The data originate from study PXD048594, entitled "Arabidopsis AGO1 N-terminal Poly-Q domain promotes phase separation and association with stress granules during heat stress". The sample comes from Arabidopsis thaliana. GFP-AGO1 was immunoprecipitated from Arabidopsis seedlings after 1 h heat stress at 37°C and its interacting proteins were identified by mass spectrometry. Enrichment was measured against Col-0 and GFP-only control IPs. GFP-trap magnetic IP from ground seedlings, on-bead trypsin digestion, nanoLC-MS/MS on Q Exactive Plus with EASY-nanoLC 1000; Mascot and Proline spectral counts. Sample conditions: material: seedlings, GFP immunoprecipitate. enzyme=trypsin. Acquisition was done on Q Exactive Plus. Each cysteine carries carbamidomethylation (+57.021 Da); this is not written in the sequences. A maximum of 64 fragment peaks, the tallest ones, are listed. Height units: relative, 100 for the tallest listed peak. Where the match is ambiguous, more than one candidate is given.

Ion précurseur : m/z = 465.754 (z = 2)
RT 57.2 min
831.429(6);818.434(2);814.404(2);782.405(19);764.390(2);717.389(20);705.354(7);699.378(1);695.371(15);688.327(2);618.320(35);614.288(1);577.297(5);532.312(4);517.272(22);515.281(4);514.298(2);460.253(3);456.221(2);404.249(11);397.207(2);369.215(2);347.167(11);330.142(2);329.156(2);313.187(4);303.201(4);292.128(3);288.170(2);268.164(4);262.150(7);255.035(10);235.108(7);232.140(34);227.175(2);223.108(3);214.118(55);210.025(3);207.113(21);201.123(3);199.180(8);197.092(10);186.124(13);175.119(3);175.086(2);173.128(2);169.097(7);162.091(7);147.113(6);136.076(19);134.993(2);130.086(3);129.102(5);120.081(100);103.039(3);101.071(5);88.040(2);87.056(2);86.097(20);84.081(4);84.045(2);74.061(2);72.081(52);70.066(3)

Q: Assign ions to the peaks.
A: 175.119 -> y1, 232.140 -> y2, 347.167 -> y3, 460.253 -> y4, 517.272 -> y5, 618.320 -> y6, 717.389 -> y7, 831.429 -> y8, 214.118 -> b2, 313.187 -> b3, 329.156 -> y3-H2O, 330.142 -> y3-NH3, 814.404 -> y8-NH3, 197.092 -> b2-NH3, 397.207 -> b4-NH3, 186.124 -> a2, 173.128 -> VT-CO internal, 201.123 -> VT internal, 72.081 -> immonium V, 74.061 -> immonium T, 86.097 -> immonium L/I, 87.056 -> immonium N

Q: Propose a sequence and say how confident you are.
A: VNVTGLN(+0.98)GR (near certain, 98%)

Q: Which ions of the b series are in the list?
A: b2 and b3.